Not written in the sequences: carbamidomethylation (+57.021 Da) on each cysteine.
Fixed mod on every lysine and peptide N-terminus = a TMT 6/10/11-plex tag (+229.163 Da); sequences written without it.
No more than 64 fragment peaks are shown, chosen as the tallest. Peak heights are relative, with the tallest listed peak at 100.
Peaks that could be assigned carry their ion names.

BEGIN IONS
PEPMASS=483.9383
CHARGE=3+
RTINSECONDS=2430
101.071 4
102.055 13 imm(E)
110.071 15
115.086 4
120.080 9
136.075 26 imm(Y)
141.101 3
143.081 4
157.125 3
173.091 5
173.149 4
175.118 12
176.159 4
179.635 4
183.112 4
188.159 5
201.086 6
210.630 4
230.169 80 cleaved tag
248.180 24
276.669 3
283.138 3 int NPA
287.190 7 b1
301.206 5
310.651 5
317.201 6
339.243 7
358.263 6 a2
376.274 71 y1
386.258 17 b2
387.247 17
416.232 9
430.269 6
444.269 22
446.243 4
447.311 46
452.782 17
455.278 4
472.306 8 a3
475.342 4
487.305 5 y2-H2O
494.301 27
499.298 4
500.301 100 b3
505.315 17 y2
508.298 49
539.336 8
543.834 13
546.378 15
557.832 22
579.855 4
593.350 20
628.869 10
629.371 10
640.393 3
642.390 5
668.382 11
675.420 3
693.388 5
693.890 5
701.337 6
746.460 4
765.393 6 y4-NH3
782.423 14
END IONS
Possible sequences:
1. GVNPANYEK [0.99]
Molecular formula: C59[13C]8H106N14[15N]2O19 | Calculated mass: 1448.8029 Da | Mass error: -6.8 ppm | Backbone bonds with an ion: 5 of 8 | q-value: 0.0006 | Organism: Mus musculus | Neutral mass: 1448.793 Da

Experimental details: organism=Mus musculus. Recorded for this sample: material: CD4+ T cell blasts; extract: streptavidin affinity purification; mixed: p110δ-AviTag vs control pull-down, unstimulated vs TCR-stimulated. Digestion enzyme: trypsin. Fragmentation by HCD; spectra measured on Q Exactive Plus.